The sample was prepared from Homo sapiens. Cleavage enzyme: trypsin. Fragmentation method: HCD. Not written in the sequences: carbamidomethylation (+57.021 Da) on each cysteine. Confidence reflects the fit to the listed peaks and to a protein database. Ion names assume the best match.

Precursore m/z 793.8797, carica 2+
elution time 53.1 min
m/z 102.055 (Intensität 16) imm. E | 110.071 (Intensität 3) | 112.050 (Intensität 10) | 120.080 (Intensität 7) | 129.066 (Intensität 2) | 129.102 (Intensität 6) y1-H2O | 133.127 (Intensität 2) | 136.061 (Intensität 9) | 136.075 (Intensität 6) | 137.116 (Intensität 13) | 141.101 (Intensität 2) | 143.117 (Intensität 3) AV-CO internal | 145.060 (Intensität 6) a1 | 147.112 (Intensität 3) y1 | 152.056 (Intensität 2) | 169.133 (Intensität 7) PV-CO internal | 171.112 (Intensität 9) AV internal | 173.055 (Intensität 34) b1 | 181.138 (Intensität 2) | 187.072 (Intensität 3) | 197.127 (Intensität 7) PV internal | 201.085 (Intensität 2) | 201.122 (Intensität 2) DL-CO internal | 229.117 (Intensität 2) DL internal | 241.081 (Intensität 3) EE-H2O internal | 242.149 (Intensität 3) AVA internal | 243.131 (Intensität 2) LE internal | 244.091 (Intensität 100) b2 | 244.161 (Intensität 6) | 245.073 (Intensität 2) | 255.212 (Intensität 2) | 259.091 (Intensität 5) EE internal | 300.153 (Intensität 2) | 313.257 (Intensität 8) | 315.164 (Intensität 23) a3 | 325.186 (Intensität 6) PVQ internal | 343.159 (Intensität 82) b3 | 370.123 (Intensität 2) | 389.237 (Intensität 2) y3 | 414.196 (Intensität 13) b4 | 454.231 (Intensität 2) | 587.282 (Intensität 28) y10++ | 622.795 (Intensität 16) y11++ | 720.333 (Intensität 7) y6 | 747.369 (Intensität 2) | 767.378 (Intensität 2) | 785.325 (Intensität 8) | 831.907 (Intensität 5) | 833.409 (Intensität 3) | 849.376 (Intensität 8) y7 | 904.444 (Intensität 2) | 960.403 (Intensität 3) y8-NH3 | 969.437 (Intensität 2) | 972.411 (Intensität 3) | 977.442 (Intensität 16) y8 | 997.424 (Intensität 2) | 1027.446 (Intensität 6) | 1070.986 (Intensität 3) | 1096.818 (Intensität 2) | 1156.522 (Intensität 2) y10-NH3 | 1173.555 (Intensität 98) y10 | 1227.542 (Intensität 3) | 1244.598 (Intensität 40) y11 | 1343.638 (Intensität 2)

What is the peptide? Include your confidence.
[Carbamyl]-EAVAPVQEESDLEK - 0.99

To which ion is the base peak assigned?
The peak at m/z 244.091 is assigned to b2, which represents the first 2 residues (EA), charge 1+.

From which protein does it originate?
Cytoplasmic dynein 1 intermediate chain 2 (DYNC1I2, Q13409), residues 42 to 55.

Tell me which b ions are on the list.
b1, b2, b3 and b4.